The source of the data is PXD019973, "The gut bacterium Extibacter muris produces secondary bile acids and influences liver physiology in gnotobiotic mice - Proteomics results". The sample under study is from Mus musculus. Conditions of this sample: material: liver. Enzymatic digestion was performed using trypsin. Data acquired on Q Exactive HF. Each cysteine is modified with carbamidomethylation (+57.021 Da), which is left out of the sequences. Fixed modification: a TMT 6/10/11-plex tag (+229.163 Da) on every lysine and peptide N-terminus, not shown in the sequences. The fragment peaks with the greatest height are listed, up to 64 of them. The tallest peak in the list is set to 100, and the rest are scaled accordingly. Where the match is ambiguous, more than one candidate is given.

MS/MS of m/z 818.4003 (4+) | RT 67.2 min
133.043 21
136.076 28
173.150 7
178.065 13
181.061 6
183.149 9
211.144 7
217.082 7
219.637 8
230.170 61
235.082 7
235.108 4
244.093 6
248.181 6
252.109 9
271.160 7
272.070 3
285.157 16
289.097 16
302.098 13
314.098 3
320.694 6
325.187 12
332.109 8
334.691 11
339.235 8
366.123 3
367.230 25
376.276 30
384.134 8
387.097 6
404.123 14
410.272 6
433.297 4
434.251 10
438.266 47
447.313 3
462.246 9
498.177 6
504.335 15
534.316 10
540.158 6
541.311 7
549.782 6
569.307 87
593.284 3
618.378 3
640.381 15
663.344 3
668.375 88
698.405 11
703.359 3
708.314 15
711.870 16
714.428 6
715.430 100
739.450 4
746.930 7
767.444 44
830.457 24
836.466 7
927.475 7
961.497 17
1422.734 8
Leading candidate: HAMVVCQDTDDAYIPLNHMDPNQK
ID confidence: secure, 99%
Not ruled out: none in contention
PTMs: only the fixed ones
Calculated monoisotopic mass: 3269.5673 Da
Precursor error: +1.5 ppm
Share of listed intensity explained: 88%
Protein match: 2-oxoadipate dehydrogenase complex component E1 (Dhtkd1, A2ATU0)
Residues the ladder does not order: Q7-I14, L16-N17
Fragment annotation:
immonium C(cam): 133.04
immonium Y: 136.08
internal IP-CO: 183.15
internal IP: 211.14
internal DT: 217.08
b2++: 219.64
intact tag: 230.17
internal AY: 235.11
internal QD: 244.09
internal NH: 252.11
b3++: 285.16
internal CQ: 289.10
internal DDA: 302.10
internal DTD-H2O: 314.10
internal PLN: 325.19
internal DTD: 332.11
b4++: 334.69
a1: 339.24
b1: 367.23
y1: 376.28
internal HMD: 384.13
internal CQD: 404.12
a2: 410.27
b2: 438.27
internal PLNH: 462.25
internal NHMD: 498.18
y2: 504.34
a3: 541.31
y7++: 549.78
b3: 569.31
internal PLNHM: 593.28
y3: 618.38
a4: 640.38
y9++: 663.34
b4: 668.38
y4-NH3: 698.41
y10-NH3++: 703.36
internal PLNHMD: 708.31
y10++: 711.87
y4: 715.43
a5: 739.45
b5: 767.44
y5: 830.46
b6: 927.48
y6: 961.50
y10: 1422.73